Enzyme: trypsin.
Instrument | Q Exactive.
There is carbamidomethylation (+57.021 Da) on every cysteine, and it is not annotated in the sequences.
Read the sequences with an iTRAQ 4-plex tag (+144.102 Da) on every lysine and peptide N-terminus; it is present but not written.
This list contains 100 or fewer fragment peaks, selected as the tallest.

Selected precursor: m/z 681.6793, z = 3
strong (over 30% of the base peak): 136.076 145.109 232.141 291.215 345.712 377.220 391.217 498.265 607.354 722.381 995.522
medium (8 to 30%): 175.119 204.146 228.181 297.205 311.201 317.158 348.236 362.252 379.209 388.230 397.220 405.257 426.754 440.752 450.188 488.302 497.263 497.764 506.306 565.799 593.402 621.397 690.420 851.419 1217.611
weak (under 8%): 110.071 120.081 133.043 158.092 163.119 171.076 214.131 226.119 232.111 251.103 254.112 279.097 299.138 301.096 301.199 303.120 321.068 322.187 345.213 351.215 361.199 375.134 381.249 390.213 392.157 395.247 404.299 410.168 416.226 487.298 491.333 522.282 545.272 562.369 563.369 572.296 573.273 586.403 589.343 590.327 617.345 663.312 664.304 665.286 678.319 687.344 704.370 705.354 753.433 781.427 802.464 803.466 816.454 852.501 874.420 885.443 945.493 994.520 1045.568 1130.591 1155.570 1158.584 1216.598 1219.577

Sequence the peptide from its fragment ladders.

In neutral form, the 3+ precursor at m/z 681.6793 has a mass of 2042.016 Da.

y ions in order from the C-terminus, measured from water plus a proton (19.018):
y1 291.215: +272.197 = K(+144.10)
y2 405.257: +114.042 = N
y3 506.306: +101.049 = T
y4 607.354: +101.048 = T
y5 722.381: +115.027 = a mass that would fit D
y6 885.443: +163.062 = Y
Taking the last y ion from MH+ leaves 1157.58 = a gap, left open

b series | from N-terminus | start H+ (1.007):
b ion 621.397: +620.390 = a gap, left open
b ion 781.427: +160.030 = C(+57.02)
b ion 995.522: +214.095 = a gap (could be D + V, in either order)
b ion 1158.584: +163.062 = Y

That gives (620.390 Da)C(214.095 Da)YY(115.027 Da)TTNK; these steps do not settle the rest.

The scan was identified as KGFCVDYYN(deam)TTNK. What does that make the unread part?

- (itraq4)-K(itraq4)GF: calculated 620.389, observed 620.390
- VD: calculated 214.095, observed 214.095
- N(deam): calculated 115.027, observed 115.027
Its calculated mass is 2042.014 Da, and the precursor gives 2042.016.

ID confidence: very high, 99%
Assigned peaks: 120.081: imm. F | 133.043: imm. C(cam) | 136.076: imm. Y | 145.109: cleaved tag | 251.103: int(DY-CO) | 279.097: int(DY) | 291.215: y(1) | 311.201: b(3)++ | 375.134: int(CVD) | 388.230: y(2)-NH3 | 391.217: b(4)++ | 405.257: y(2) | 440.752: b(5)++ | 498.265: b(6)++ | 506.306: y(3) | 589.343: y(4)-H2O | 590.327: y(4)-NH3 | 593.402: a(3) | 607.354: y(4) | 621.397: b(3) | 704.370: y(5)-H2O | 705.354: y(5)-NH3 | 722.381: y(5) | 753.433: a(4) | 781.427: b(4) | 885.443: y(6) | 995.522: b(6) | 1130.591: a(7) | 1158.584: b(7)